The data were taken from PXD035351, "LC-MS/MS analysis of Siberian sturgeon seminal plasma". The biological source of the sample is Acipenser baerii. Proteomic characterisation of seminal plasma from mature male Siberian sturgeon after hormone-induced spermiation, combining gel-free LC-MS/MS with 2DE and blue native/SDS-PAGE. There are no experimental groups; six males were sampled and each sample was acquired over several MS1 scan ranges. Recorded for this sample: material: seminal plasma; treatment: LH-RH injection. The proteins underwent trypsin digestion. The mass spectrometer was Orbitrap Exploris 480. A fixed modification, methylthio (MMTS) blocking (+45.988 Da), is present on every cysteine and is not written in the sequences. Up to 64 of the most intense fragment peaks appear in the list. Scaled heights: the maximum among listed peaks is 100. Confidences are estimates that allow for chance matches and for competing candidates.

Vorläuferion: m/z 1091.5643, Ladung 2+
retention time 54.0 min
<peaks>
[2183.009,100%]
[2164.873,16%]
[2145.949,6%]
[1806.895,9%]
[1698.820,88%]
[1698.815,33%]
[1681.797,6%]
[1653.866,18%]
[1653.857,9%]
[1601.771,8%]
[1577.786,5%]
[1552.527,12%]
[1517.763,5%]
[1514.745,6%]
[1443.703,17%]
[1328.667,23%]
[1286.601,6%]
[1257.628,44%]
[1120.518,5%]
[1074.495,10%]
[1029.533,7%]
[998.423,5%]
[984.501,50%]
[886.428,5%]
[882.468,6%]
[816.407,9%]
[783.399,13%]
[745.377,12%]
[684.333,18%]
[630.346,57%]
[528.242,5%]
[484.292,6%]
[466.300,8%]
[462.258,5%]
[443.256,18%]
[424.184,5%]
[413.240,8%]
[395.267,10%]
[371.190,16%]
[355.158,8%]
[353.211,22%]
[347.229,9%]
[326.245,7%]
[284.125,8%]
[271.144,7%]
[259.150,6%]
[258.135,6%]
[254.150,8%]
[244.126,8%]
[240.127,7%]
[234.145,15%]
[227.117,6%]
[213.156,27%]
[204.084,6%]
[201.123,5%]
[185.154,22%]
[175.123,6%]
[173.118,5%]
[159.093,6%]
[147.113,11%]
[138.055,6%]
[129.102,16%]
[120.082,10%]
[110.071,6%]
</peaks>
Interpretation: VIISAPSADAPMFVVGVN(deam)HEK [fairly confident]
Modified residues: deamidation on N18
Formula: C98H156N24O30S
Calculated monoisotopic mass: 2181.1140 Da
Explained intensity: 33%
Fragment matches: 1257.628 -> y(11); 1698.815 -> y(16); 213.156 -> b(2); 1328.667 -> y(12); 684.333 -> y(6); 1443.703 -> y(13); 371.190 -> int(VGVN(deam)); 129.102 -> y(1)-H2O; 783.399 -> y(7); 147.113 -> y(1); 120.082 -> imm F; 395.267 -> b(4)-H2O; 284.125 -> int(DAP); 466.300 -> b(5)-H2O; 1601.771 -> y(15); 1029.533 -> y(9); 326.245 -> b(3); 882.468 -> y(8); 1681.797 -> y(16)-NH3; 110.071 -> imm H; 1514.745 -> y(14); 528.242 -> y(4)